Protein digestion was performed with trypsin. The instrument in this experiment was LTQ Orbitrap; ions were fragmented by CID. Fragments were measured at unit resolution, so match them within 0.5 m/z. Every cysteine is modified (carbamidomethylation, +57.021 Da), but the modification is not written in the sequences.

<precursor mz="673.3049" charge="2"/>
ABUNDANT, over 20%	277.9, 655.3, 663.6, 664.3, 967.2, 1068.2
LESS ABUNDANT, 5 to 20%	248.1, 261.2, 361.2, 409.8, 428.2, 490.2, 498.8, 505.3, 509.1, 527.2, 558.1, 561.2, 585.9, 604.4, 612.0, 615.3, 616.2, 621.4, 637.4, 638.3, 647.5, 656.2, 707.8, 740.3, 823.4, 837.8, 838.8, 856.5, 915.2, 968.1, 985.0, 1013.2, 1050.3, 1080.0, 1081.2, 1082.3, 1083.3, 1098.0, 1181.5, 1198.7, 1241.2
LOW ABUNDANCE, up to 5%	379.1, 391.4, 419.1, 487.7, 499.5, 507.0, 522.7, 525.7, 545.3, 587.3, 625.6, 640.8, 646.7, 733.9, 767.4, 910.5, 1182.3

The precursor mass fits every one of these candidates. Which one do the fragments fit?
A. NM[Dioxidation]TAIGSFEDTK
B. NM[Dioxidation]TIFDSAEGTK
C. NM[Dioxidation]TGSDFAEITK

Option C. Matched b and y ions by option: 8 for A, 10 for B and 15 for C.

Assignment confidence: 0.90
Fragment ions: 248.1 = y2, 277.9 = b2, 361.2 = y3, 379.1 = b3, 419.1 = b4-NH3, 490.2 = y4, 561.2 = y5, 616.2 = y11^2, 664.3 = precursor-H2O^2, 823.4 = y7, 967.2 = y9, 985.0 = b9, 1050.3 = y10-H2O, 1068.2 = y10